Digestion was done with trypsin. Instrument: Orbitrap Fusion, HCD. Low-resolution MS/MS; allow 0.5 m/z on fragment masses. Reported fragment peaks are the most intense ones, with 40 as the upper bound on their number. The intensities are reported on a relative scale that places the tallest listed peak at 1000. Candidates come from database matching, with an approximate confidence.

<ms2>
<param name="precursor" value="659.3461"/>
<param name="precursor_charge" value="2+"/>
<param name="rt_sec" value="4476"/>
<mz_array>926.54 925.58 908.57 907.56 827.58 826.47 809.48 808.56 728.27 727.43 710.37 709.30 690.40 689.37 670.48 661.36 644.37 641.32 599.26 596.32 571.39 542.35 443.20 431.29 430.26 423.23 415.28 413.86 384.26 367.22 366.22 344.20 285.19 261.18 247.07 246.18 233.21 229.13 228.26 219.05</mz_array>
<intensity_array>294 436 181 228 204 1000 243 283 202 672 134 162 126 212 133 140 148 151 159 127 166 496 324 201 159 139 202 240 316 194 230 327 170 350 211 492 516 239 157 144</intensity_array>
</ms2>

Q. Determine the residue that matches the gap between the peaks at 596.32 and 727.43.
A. The match is methionine (M): gap 131.11, residue mass 131.04.

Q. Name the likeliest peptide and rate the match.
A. QVGVPDMVVFLN
ID confidence: near certain
Other possibilities: none

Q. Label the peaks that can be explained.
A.
228.26  b2
229.13  y2-NH3
246.18  y2
285.19  b3
366.22  b4-H2O
384.26  b4
596.32  b6
709.30  b7-H2O
727.43  b7
728.27  b7 M+1
826.47  b8
827.58  b8 M+1
907.56  b9-H2O
925.58  b9
926.54  b9 M+1

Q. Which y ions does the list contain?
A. y2.

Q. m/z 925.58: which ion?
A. The peak at m/z 925.58 belongs to b9, i.e. the first 9 residues (QVGVPDMVV), charge 1+.

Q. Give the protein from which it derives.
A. Elongation factor Tu, chloroplastic (TUFA, P17745), residues 192 to 203 (shared; other genes: 2).